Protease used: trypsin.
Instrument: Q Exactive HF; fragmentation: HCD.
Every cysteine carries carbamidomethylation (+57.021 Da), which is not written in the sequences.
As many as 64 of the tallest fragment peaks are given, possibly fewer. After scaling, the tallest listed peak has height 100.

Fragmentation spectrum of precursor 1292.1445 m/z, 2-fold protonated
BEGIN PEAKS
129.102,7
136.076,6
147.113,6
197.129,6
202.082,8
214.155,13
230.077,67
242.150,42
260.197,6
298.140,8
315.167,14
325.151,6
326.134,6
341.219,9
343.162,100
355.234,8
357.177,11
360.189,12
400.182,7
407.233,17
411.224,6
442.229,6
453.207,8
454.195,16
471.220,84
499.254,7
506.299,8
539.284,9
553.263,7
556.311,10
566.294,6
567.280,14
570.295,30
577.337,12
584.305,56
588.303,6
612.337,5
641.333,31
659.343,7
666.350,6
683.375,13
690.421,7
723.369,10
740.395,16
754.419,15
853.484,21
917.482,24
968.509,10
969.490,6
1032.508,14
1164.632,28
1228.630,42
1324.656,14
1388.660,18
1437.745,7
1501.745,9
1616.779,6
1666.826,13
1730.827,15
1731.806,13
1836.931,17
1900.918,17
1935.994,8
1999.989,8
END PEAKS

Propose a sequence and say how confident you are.
NDIQIVGINDLCPVDYLAYM[Oxidation]LK
Conf.: confident

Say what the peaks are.
129.102 (y1-H2O), 136.076 (Y immonium), 147.113 (y1), 197.129 (int(PV)), 202.082 (a2), 214.155 (int(IQ-CO)), 230.077 (b2), 242.150 (int(IQ)), 260.197 (y2), 315.167 (a3), 325.151 (b3-H2O), 326.134 (b3-NH3), 341.219 (int(QIV)), 343.162 (b3), 355.234 (int(IQI)), 357.177 (int(DIQ)), 400.182 (int(GIND)), 407.233 (y3), 453.207 (b4-H2O), 454.195 (b4-NH3), 471.220 (b4), 506.299 (y4-CH4SO), 556.311 (a5), 566.294 (b5-H2O), 567.280 (b5-NH3), 570.295 (y4), 577.337 (y5-CH4SO), 584.305 (b5), 588.303 (int(PVDYL)), 641.333 (y5), 659.343 (int(PVDYLA)), 666.350 (b6-NH3), 683.375 (b6), 690.421 (y6-CH4SO), 723.369 (b7-NH3), 740.395 (b7), 754.419 (y6), 853.484 (b8), 917.482 (y7), 968.509 (y8-CH4SO), 1032.508 (y8), 1164.632 (y10-CH4SO), 1228.630 (y10), 1324.656 (y11-CH4SO), 1388.660 (y11), 1437.745 (y12-CH4SO), 1501.745 (y12), 1616.779 (y13), 1666.826 (b15), 1730.827 (y14), 1836.931 (y16-CH4SO), 1900.918 (y16), 1935.994 (y17-CH4SO), 1999.989 (y17)

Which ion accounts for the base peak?
m/z 343.162 is labelled b3, which refers to the first 3 residues (NDI), charge 1+.

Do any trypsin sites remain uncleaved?
No site was missed.

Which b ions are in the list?
b2, b3, b4, b5, b6, b7, b8 and b15.